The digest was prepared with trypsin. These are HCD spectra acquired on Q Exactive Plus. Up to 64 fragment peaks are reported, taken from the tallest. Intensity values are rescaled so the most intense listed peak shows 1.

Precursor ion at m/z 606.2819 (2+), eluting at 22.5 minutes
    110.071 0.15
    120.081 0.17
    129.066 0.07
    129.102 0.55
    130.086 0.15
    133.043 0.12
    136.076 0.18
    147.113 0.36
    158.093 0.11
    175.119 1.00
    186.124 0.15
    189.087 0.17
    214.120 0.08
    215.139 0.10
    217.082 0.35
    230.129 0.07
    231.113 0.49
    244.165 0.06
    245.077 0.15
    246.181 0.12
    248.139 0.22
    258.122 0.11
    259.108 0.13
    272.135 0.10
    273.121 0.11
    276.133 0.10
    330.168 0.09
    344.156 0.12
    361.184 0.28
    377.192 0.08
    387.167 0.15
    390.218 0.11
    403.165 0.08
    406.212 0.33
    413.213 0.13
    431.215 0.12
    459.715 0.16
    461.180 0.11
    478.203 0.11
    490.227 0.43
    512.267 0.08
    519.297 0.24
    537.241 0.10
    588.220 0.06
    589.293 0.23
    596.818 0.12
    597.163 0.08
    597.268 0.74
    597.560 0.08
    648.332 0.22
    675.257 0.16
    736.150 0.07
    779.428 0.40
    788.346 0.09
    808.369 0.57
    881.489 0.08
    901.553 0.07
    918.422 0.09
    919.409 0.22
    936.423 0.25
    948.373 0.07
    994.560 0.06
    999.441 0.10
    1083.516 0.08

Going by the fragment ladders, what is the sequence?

The neutral mass calculated from the precursor m/z 606.2819 and charge 2+ is 1210.549 Da.

y ions: C-terminus first, starting mass water plus a proton (19.018):
y1 147.113: +128.095 = K
y2 246.181: +99.068 = V
y3 406.212: +160.031 = C(+57.02)
y4 519.297: +113.085 = L/I
y5 648.332: +129.035 = E
y6 808.369: +160.037 = C(+57.02)
y7 936.423: +128.054 = Q
From: last y ion; to: whole peptide (MH+); difference: 275.13 = a gap that fits F + Q, or K + M(+15.99) (order open)

These steps get as far as (275.13 Da)QC(+57.02)ELC(+57.02)VK, leaving the gaps open. Each L may be isoleucine.

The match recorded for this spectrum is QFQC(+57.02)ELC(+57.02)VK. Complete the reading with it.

275.13 Da is QF, whose residues add up to 275.127.
The whole peptide comes to 1210.547 Da, against 1210.549 measured.

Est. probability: 99%
Annotation: 120.081 is immonium F; 129.102 is y1-H2O; 130.086 is y1-NH3; 133.043 is immonium C(cam); 147.113 is y1; 246.181 is y2; 248.139 is a2; 258.122 is b2-H2O; 259.108 is b2-NH3; 276.133 is b2; 387.167 is b3-NH3; 403.165 is internal C(+57.02)EL; 406.212 is y3; 459.715 is y7-H2O^2+; 519.297 is y4; 648.332 is y5; 675.257 is b5-H2O; 788.346 is b6-H2O; 808.369 is y6; 918.422 is y7-H2O; 919.409 is y7-NH3; 936.423 is y7; 948.373 is b7-H2O